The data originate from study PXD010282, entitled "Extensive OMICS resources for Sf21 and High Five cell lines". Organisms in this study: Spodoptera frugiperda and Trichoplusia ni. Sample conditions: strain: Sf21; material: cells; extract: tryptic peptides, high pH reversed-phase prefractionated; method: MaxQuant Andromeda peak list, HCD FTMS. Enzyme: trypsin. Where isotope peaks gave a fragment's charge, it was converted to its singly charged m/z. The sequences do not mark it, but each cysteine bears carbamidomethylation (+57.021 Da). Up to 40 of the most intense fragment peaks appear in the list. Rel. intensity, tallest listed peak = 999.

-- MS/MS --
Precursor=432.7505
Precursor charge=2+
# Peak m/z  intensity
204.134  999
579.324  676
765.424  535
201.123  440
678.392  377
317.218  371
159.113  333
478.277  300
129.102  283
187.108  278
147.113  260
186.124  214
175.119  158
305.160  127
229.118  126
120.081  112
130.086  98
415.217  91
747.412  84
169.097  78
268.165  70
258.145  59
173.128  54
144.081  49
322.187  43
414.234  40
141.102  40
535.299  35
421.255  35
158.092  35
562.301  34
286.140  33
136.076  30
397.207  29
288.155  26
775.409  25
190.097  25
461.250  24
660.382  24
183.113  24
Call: VSVTGVFR (99%)
Modified residues: none
Formula: C39H65N11O11
Mass error: -0.1 ppm
Intensity explained: 59%
Backbone bonds with an ion: 7 of 7
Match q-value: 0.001
Order not fixed by the main ion series: none
Annotated peaks:
120.081  imm F
158.092  y1-NH3
159.113  a2
169.097  b2-H2O
173.128  int VT-CO
175.119  y1
183.113  int VT-H2O
187.108  b2
201.123  int VT
258.145  int VTG
268.165  b3-H2O
288.155  int SVT
305.160  y2-NH3
322.187  y2
421.255  y3
461.250  y4-NH3
478.277  y4
562.301  y5-NH3
579.324  y5
660.382  y6-H2O
678.392  y6
747.412  y7-H2O
765.424  y7